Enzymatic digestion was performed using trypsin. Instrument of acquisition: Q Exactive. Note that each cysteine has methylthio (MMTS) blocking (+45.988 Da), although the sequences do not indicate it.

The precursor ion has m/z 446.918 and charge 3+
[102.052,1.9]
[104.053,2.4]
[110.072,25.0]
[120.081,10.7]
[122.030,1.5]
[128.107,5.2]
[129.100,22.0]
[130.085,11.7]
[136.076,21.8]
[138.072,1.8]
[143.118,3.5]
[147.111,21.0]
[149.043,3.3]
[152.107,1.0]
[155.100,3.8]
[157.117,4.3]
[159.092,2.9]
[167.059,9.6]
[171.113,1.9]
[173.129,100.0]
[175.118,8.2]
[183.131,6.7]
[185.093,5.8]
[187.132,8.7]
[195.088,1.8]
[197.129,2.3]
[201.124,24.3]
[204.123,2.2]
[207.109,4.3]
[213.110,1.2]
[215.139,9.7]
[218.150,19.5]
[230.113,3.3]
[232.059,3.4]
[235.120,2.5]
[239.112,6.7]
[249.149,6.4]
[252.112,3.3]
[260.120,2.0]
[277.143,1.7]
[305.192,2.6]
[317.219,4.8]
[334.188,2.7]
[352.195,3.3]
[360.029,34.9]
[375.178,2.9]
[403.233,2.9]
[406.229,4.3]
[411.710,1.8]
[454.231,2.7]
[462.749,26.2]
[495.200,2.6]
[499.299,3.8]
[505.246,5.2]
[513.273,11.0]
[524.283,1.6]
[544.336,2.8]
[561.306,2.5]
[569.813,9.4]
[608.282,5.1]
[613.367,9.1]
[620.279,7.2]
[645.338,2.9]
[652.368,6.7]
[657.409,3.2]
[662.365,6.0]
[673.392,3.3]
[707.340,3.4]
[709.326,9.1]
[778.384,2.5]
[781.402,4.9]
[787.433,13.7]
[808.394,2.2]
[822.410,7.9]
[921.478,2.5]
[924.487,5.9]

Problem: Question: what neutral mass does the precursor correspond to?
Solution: The value is 1337.732 Da, the product of (m/z − 1.00728) and 3.

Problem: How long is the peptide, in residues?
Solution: It has 12 residues.

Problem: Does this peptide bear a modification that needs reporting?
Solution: None to report.

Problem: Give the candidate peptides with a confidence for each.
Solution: SLLTHNENLVAK - near certain

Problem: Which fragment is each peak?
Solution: {"110.072": "imm(H)", "130.085": "y1-NH3", "143.118": "internal VA-CO", "147.111": "y1", "171.113": "internal VA", "173.129": "a2", "197.129": "internal LT-H2O", "201.124": "b2", "215.139": "internal LT", "218.150": "y2", "239.112": "internal TH", "252.112": "internal HN", "317.219": "y3", "334.188": "internal LTH-H2O", "352.195": "internal LTH", "454.231": "y8-NH3(2+)", "462.749": "y8(2+)", "513.273": "y9(2+)", "544.336": "y5", "561.306": "b10(2+)", "569.813": "y10(2+)", "673.392": "y6", "778.384": "b7-NH3", "787.433": "y7", "924.487": "y8"}

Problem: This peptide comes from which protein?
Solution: Ribosomal protein (RPL10A, F6SU35), residues 136 to 147 (shared; other genes: 1).

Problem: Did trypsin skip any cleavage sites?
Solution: No missed sites.

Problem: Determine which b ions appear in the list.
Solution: b2 and b10.